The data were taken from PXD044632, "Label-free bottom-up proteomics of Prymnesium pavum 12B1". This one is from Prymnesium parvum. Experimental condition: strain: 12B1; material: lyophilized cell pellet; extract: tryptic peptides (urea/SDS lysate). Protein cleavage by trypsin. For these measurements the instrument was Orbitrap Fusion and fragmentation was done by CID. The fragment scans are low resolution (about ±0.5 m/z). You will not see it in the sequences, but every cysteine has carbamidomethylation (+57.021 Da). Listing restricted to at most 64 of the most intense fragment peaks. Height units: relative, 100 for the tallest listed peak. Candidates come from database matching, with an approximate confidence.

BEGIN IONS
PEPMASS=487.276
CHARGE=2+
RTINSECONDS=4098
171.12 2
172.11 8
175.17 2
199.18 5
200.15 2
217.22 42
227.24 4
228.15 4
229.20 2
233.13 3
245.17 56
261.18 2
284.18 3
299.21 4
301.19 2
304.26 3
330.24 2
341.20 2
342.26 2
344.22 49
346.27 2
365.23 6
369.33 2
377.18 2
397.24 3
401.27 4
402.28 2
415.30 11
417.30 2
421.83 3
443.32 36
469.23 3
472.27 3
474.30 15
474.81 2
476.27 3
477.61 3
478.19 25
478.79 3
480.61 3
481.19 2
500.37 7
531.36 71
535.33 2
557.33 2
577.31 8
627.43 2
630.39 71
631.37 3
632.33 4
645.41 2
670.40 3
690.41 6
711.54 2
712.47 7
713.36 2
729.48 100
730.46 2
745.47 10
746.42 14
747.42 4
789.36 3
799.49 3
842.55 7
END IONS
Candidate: MLVVGGLER
Match confidence: 99%
Modified residues: none
Chemical formula: C42H76N12O12S
Matched intensity: 80%
Backbone bonds with an ion: 8 of 8
Annotated peaks:
175.17: y1
217.22: a2
227.24: b2-H2O
245.17: b2
304.26: y2
344.22: b3
365.23: y7++
415.30: a4
417.30: y3
421.83: y8++
443.32: b4
474.30: y4
478.19: precursor-H2O++
500.37: b5
531.36: y5
557.33: b6
630.39: y6
631.37: y6 M+1
670.40: b7
712.47: y7-NH3
713.36: y7-NH3 M+1
729.48: y7
730.46: y7 M+1
799.49: b8
842.55: y8